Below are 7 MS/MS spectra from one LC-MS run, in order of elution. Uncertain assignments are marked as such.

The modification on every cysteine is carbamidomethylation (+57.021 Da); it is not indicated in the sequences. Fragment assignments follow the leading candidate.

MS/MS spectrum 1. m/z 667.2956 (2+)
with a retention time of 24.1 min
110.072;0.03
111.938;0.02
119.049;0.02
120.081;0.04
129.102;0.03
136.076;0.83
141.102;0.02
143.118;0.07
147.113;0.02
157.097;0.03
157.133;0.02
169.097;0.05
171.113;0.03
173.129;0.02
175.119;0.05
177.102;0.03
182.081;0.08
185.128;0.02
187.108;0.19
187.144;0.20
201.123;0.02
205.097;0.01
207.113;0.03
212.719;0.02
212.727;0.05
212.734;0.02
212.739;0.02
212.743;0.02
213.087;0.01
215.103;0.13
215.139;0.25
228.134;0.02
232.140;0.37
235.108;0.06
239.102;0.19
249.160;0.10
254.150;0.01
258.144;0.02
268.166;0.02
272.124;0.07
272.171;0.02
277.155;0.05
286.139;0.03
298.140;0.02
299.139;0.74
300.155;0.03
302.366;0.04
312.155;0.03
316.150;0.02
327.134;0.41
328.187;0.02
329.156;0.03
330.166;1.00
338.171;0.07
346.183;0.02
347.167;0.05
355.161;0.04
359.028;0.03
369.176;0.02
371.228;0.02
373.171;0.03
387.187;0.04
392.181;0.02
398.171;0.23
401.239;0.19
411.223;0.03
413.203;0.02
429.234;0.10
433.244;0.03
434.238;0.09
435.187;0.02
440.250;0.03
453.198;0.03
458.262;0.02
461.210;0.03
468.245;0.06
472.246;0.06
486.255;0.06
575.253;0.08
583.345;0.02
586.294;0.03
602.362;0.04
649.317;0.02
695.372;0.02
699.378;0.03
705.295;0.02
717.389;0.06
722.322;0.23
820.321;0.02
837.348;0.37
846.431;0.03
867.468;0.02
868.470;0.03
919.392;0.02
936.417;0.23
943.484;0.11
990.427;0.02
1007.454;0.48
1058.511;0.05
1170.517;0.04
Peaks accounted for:
  175.12 y1
  232.14 y2
  347.17 y3
  461.21 y4
  575.25 y5
  722.32 y6
  837.35 y7
  936.42 y8
  1007.45 y9
  1170.52 y10
  327.13 b2
  398.17 b3
  329.16 y3-18
  705.30 y6-17
  820.32 y7-17
  919.39 y8-17
  990.43 y9-17
  299.14 a2
  143.12 AV-28 internal
  171.11 AV internal
  187.11 VD-28 internal
  207.11 YA-28 internal
  215.10 VD internal
  235.11 YA internal
  286.14 AVD internal
  120.08 Imm-F
  136.08 Imm-Y
Candidates:
#1 YYAVDFNNN(deam)GR (90%)
#2 YYAVDFNN(deam)NGR (5%)
These differ only in where the modification sits.

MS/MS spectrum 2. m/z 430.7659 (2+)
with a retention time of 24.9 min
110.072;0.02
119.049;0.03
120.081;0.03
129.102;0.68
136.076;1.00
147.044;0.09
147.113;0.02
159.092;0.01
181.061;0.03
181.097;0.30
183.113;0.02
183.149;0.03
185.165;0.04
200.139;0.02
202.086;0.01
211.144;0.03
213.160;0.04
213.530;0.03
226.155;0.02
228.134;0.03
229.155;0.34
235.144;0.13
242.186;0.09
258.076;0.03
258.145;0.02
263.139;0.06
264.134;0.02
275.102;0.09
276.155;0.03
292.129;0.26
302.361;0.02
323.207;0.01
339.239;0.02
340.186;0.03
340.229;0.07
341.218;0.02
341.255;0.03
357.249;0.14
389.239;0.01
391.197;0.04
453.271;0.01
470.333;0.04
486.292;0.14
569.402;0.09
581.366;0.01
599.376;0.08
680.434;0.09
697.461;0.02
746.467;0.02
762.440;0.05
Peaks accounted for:
  229.16 y2
  357.25 y3
  470.33 y4
  569.40 y5
  697.46 y6
  292.13 b2
  391.20 b3
  211.14 y2-18
  339.24 y3-18
  680.43 y6-17
  275.10 b2-17
  264.13 a2
  185.17 VI-28 internal
  200.14 QV-28 internal
  213.16 VI internal
  226.16 KP internal
  228.13 QV internal
  242.19 IK internal
  341.22 QVI internal
  341.26 VIK internal
  136.08 Imm-Y
Candidates:
#1 YQVIKPL (99%)

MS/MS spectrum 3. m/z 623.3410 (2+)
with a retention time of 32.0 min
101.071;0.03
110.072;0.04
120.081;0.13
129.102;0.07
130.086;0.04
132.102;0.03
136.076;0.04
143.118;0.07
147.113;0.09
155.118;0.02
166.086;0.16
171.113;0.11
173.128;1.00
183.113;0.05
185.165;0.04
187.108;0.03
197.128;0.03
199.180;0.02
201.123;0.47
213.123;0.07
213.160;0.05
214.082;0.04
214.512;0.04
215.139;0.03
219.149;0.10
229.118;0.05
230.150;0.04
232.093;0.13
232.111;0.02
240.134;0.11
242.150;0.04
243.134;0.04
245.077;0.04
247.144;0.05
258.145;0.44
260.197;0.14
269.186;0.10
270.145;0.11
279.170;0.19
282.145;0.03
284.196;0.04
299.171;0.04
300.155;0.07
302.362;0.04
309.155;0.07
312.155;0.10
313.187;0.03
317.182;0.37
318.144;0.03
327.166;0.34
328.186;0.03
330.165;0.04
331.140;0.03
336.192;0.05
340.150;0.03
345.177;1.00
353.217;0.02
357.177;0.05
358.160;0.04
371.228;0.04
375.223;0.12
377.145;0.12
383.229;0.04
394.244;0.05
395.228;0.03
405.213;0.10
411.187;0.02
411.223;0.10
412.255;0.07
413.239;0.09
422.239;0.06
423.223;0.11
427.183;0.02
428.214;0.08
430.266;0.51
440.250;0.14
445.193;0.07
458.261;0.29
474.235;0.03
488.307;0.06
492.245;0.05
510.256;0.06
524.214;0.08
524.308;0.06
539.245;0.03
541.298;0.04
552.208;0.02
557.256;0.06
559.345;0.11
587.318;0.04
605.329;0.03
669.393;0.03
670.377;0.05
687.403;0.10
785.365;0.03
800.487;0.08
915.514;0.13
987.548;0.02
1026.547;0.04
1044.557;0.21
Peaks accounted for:
  147.11 y1
  260.20 y2
  375.22 y3
  488.31 y4
  559.35 y5
  687.40 y6
  800.49 y7
  915.51 y8
  458.26 y8^2
  1044.56 y9
  201.12 b2
  330.17 b3
  445.19 b4
  129.10 y1-18
  130.09 y1-17
  669.39 y6-18
  670.38 y6-17
  1026.55 y9-18
  183.11 b2-18
  312.16 b3-18
  427.18 b4-18
  173.13 a2
  300.16 AID internal
  313.19 IQA internal
  340.15 LED-18 internal
  357.18 DIQ internal
  358.16 LED internal
  413.24 AIDI internal
  428.21 DIQA internal
  101.07 Imm-Q
Candidates:
#1 SLEDIQAIDIK selected as M+1 (99%)

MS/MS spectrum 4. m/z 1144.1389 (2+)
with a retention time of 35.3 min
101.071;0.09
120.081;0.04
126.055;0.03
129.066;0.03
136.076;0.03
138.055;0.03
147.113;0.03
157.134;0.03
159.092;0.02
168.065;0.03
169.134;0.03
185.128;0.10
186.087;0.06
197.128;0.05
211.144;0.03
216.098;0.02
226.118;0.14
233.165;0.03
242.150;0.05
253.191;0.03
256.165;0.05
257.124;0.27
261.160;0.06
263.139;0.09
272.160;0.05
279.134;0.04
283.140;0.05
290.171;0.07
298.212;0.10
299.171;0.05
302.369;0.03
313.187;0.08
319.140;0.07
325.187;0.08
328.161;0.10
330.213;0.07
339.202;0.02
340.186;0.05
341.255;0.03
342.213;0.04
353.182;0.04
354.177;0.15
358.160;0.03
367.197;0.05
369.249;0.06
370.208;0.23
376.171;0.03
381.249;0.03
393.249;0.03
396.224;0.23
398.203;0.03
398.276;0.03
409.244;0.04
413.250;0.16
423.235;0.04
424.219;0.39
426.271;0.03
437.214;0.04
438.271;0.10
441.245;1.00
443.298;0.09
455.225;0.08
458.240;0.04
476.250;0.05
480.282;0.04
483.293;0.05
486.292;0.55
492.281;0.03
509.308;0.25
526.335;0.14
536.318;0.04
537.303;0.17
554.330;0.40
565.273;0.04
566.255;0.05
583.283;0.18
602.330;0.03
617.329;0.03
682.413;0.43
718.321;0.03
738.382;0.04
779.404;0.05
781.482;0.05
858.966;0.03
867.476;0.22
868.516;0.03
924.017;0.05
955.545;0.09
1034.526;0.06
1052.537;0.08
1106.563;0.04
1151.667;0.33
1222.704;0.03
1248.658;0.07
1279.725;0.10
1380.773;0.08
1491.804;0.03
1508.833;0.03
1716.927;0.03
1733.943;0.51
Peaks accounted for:
  147.11 y1
  290.17 y2
  486.29 y4
  682.41 y6
  781.48 y7
  868.52 y8
  955.55 y9
  1151.67 y11
  1222.70 y12
  1279.73 y13
  1380.77 y14
  1508.83 y15
  1733.94 y17
  867.48 y17^2
  924.02 y18^2
  129.07 b2
  257.12 b3
  370.21 b4
  441.25 b5
  554.33 b6
  272.16 y2-18
  1491.80 y15-17
  1716.93 y17-17
  858.97 y17-17^2
  353.18 b4-17
  423.24 b5-18
  424.22 b5-17
  536.32 b6-18
  537.30 b6-17
  101.07 a2
  342.21 a4
  413.25 a5
  526.34 a6
  157.13 LA-28 internal
  169.13 PV-28 internal
  185.13 LA internal
  186.09 GQ internal
  197.13 PV internal
  211.14 IP internal
  226.12 PQ internal
  242.15 QL internal
  298.21 LAI internal
  299.17 GQL internal
  313.19 QLA internal
  325.19 GAPV internal
  339.20 IPQ internal
  340.19 PVE(me) internal
  354.18 PQQ internal
  393.25 VPVP internal
  426.27 QLAI internal
  455.23 PQQT internal
  583.28 PQQTGA internal
Candidates:
#1 AGQLAIPQQTGAPVSSVPVPVE(me)K (90%)

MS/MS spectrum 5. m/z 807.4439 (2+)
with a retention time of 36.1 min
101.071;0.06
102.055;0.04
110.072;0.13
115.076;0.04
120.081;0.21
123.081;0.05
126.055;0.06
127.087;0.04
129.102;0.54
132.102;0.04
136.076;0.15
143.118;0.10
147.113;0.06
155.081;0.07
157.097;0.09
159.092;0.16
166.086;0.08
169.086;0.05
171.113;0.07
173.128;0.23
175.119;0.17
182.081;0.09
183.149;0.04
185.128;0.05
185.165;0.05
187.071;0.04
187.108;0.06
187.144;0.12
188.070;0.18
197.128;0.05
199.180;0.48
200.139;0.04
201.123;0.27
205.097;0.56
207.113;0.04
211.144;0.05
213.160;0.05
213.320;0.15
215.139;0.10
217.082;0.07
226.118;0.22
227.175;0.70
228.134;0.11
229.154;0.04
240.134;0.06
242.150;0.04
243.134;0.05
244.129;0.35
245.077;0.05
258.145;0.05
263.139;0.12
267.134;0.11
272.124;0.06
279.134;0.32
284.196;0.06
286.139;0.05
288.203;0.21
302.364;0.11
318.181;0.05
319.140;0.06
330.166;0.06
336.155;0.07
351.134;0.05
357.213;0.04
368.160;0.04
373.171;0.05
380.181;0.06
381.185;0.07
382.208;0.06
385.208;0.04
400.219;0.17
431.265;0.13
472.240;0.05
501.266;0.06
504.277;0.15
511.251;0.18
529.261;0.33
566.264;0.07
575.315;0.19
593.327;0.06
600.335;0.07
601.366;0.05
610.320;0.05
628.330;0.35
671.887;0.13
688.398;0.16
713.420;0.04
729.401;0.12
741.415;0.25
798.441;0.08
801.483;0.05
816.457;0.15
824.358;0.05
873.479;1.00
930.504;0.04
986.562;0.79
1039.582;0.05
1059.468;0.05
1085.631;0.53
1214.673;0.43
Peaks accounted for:
  175.12 y1
  288.20 y2
  504.28 y4
  575.32 y5
  688.40 y6
  816.46 y7
  873.48 y8
  986.56 y9
  1085.63 y10
  1214.67 y11
  671.89 y12^2
  729.40 y13^2
  157.10 b2
  272.12 b3
  400.22 b4
  529.26 b5
  628.33 b6
  741.42 b7
  798.44 b8
  1039.58 b10
  382.21 b4-18
  511.25 b5-18
  610.32 b6-18
  129.10 a2
  244.13 a3
  501.27 a5
  600.34 a6
  713.42 a7
  143.12 LG-28 internal
  171.11 LG internal
  185.13 IA internal
  185.17 VL-28 internal
  213.16 VL internal
  215.14 EI-28 internal
  217.08 SE internal
  242.15 QI internal
  243.13 EI internal
  258.15 KQ(deam) internal
  330.17 SEI internal
  357.21 KQ(deam)V internal
  373.17 DKQ(deam) internal
  472.24 VDKQ(deam) internal
  101.07 Imm-Q
  102.06 Imm-E
Candidates:
#1 GVDKQ(deam)VLGQIASEIR (99%)

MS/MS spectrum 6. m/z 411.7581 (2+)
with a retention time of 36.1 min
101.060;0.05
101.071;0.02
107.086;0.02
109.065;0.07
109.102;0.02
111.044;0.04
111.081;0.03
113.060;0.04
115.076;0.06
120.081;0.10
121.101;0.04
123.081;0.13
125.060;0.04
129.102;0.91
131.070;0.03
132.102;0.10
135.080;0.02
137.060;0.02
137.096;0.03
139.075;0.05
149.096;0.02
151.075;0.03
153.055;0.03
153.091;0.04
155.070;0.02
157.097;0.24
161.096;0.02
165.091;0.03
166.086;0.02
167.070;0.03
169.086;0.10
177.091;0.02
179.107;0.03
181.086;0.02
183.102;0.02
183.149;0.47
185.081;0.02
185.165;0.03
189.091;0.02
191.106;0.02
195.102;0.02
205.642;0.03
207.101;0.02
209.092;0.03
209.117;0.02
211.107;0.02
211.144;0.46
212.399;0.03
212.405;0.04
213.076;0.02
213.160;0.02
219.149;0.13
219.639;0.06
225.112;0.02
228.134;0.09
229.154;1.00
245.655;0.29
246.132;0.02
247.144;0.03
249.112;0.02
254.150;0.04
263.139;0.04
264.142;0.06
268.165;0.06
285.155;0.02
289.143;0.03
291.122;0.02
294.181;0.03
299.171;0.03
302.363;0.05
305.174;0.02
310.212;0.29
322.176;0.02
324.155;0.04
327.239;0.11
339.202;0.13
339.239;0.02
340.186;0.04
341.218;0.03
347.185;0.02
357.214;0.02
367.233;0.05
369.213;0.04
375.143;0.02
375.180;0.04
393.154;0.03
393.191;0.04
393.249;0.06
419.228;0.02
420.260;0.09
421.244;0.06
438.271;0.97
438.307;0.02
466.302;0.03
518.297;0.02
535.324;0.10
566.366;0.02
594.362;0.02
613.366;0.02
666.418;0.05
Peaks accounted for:
  132.10 y1
  229.15 y2
  357.21 y3
  666.42 y6
  157.10 b2
  254.15 b3
  367.23 b4
  466.30 b5
  594.36 b6
  211.14 y2-18
  339.20 y3-18
  340.19 y3-17
  438.27 y4-18
  129.10 a2
  339.24 a4
  438.31 a5
  566.37 a6
  310.21 VPI internal
  341.22 IVQ internal
  535.32 PIVQP internal
  101.07 Imm-Q
Candidates:
#1 GVPIVQPL (98%)

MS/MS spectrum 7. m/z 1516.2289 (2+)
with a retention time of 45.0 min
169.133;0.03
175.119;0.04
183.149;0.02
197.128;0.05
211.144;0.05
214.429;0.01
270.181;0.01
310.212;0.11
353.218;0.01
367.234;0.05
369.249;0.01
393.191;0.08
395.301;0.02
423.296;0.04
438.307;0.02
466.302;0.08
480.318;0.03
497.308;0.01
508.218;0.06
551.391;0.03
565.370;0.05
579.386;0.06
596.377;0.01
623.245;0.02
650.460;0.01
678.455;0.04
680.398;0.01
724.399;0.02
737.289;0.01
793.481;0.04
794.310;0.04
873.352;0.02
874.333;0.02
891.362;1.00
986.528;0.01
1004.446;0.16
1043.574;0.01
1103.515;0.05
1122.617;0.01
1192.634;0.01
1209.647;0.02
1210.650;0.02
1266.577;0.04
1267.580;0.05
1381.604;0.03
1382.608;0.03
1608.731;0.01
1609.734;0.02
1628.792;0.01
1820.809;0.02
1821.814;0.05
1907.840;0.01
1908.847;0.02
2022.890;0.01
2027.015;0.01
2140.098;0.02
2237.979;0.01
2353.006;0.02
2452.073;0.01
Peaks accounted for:
  175.12 y1
  393.19 y3
  508.22 y4
  623.25 y5
  737.29 y6
  794.31 y7
  891.36 y8
  1004.45 y9
  1103.52 y10
  1266.58 y11
  1381.60 y12
  2237.98 y20
  2353.01 y21
  2452.07 y22
  211.14 b2
  310.21 b3
  423.30 b4
  480.32 b5
  579.39 b6
  678.46 b7
  793.48 b8
  1122.62 b11
  1209.65 b12
  2140.10 b20
  873.35 y8-18
  874.33 y8-17
  183.15 a2
  395.30 a4
  551.39 a6
  650.46 a7
  169.13 PV-28 internal
  197.13 PV internal
  270.18 VIG internal
  367.23 PVIG internal
  369.25 VIGV internal
  466.30 PVIGV internal
  565.37 PVIGVV internal
  1210.65 b12 M+1
  1267.58 y11 M+1
  1382.61 y12 M+1
Candidates:
#1 IPVIGVVDTNNSPDN(deam)IDYVIPGNDDSMR selected as M+1 (55%)
#2 IPVIGVVDTNN(deam)SPDNIDYVIPGNDDSMR selected as M+1 (15%)
#3 IPVIGVVDTN(deam)NSPDNIDYVIPGNDDSMR selected as M+1 (10%)
#4 IPVIGVVDTNNSPDNIDYVIPGNDDSMR selected as M+2 (5%)
Either deamidation, or the instrument picked a heavier isotope.

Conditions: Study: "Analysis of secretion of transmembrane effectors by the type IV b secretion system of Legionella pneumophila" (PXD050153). Origin (species): Legionella pneumophila. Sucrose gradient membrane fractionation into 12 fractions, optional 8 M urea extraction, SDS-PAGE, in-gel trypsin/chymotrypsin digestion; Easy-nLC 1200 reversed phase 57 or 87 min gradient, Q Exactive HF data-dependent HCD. Digestion enzyme: trypsin. These are HCD spectra.